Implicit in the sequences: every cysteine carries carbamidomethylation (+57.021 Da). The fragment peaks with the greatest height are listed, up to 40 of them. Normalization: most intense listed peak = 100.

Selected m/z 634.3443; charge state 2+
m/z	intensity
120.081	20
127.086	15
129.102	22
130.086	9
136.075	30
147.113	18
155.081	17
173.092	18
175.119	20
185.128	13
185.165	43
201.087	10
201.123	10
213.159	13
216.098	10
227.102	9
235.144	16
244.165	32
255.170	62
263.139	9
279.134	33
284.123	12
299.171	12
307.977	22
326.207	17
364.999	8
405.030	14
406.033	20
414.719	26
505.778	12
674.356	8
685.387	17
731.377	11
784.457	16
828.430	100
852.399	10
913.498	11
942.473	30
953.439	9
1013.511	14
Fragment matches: 175.119: y1, 255.170: b2, 299.171: LAN internal, 326.207: b3, 414.719: y8++, 674.356: y6, 731.377: y7, 828.430: y8, 942.473: y9, 1013.511: y10
Sequence: (+42.01)-VLANPGNSQVAR [more likely than not]
Measured neutral mass: 1266.674 Da

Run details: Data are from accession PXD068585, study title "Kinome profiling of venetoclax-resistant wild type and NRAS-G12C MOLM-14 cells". The material is from Homo sapiens. Sample details: strain: MOLM-14; material: cells; genotype: NRAS G12C; extract: multiplexed kinase inhibitor bead enrichment. Digestion: trypsin. Instrument = Q Exactive HF; fragmentation = HCD.